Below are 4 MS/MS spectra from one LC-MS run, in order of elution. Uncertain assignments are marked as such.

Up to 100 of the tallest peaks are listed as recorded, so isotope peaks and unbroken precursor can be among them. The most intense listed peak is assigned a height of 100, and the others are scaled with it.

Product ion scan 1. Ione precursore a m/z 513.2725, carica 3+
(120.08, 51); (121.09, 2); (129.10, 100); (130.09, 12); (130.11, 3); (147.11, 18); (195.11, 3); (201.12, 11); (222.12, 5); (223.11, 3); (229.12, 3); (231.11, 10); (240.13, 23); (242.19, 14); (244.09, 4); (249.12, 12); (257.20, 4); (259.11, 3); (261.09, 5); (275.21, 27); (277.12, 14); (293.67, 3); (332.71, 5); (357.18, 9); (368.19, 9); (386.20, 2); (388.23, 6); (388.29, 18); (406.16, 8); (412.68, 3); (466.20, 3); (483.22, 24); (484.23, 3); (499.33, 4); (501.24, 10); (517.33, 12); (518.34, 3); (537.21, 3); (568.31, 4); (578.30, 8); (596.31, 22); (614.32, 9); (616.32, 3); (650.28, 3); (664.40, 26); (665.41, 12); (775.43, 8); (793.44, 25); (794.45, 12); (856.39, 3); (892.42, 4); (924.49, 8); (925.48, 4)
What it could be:
  EKQDLMEFEIKK (high)
Assigned peaks: 120.08 (immonium F); 121.09 (immonium F isotope); 129.10 (y1-H2O); 130.09 (y1-NH3); 130.11 (y1-H2O isotope); 147.11 (y1); 201.12 (int DL-CO); 229.12 (int DL); 240.13 (b2-H2O); 242.19 (int IK); 244.09 (int QD); 249.12 (int EF-CO); 257.20 (y2-H2O); 259.11 (int EF-H2O); 261.09 (int ME); 275.21 (y2); 277.12 (int EF); 332.71 (y5^2+); 357.18 (int QDL); 368.19 (b3-H2O); 386.20 (b3); 388.23 (y6-H2O^2+); 388.29 (y3); 406.16 (int EFE); 483.22 (b4-H2O); 484.23 (b4-H2O isotope); 499.33 (y4-H2O); 501.24 (b4); 517.33 (y4); 518.34 (y4 isotope); 537.21 (int MEFE); 596.31 (b5-H2O); 614.32 (b5); 664.40 (y5); 665.41 (y5 isotope); 775.43 (y6-H2O); 793.44 (y6); 794.45 (y6 isotope); 856.39 (b7-H2O); 924.49 (y7); 925.48 (y7 isotope)

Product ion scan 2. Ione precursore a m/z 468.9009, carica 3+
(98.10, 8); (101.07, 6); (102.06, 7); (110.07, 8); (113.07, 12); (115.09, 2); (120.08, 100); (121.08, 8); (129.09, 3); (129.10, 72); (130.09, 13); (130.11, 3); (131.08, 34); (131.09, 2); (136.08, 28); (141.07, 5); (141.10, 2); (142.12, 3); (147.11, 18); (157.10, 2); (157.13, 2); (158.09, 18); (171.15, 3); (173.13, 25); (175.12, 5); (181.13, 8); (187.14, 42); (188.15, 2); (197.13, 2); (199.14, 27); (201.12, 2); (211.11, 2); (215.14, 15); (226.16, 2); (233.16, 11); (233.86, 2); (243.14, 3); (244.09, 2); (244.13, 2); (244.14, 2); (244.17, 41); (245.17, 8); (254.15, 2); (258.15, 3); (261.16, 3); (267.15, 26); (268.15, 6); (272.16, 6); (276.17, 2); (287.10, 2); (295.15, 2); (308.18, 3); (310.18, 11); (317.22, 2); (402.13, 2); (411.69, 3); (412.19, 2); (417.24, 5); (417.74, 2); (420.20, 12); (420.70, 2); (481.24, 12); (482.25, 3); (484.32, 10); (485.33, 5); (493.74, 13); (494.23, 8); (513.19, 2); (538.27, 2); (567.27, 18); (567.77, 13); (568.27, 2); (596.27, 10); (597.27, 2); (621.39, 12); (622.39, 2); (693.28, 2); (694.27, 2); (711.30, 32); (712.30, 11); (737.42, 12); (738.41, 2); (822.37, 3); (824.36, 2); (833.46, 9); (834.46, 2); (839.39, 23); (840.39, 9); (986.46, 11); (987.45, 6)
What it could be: no reliable match

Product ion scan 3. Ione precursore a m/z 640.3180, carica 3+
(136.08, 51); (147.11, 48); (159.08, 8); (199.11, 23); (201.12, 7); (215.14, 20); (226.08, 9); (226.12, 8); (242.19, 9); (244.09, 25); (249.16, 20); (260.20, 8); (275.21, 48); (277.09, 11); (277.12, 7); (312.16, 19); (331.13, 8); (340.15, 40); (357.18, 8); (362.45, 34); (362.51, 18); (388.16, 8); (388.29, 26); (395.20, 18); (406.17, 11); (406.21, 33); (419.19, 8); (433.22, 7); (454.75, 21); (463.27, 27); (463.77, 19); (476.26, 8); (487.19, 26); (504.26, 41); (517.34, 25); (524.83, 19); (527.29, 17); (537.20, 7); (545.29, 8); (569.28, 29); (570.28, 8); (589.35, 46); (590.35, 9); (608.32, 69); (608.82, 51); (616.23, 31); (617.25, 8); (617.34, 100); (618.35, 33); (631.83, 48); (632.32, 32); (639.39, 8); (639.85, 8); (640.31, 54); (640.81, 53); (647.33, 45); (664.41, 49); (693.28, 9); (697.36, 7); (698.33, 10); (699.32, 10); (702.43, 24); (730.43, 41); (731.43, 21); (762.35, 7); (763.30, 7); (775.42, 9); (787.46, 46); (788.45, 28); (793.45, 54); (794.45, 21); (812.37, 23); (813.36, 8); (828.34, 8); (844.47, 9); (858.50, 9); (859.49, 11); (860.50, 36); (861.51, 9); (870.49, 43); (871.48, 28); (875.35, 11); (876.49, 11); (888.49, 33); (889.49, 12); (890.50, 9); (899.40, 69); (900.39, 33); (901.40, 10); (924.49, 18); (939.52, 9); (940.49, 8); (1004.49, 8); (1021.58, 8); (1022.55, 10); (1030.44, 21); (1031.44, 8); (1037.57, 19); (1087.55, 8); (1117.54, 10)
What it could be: not identified

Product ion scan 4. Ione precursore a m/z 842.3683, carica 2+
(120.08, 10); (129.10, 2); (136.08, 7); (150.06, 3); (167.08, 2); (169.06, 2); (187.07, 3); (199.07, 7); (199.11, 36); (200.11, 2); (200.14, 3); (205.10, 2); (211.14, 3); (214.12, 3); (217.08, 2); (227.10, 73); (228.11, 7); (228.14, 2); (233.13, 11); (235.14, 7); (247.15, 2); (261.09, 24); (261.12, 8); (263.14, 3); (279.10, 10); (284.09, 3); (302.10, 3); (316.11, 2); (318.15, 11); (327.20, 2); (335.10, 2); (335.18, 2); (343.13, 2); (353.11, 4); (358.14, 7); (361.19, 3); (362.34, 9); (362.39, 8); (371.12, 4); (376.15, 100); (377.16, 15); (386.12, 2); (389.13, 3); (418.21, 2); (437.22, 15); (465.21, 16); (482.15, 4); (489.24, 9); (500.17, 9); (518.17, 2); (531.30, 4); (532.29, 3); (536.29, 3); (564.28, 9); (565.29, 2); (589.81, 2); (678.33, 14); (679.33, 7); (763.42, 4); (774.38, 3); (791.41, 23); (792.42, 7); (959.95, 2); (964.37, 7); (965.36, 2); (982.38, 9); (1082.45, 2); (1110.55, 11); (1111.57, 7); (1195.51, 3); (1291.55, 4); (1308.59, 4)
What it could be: not identified

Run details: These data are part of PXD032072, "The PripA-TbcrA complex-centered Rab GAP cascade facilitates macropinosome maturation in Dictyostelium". The sample comes from Dictyostelium discoideum. The study identifies the PripA-TbcrA complex acting as a Rab GAP cascade during macropinosome maturation in Dictyostelium. Proteins bound to PripA-GFP were pulled down with anti-GFP beads, separated by SDS-PAGE, and each lane was cut into three slices for LC-MS/MS. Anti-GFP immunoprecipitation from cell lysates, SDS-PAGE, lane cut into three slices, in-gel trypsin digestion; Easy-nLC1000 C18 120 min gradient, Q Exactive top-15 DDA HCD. Enzyme used for proteolysis: trypsin. For these measurements the instrument was Q Exactive and fragmentation was done by HCD.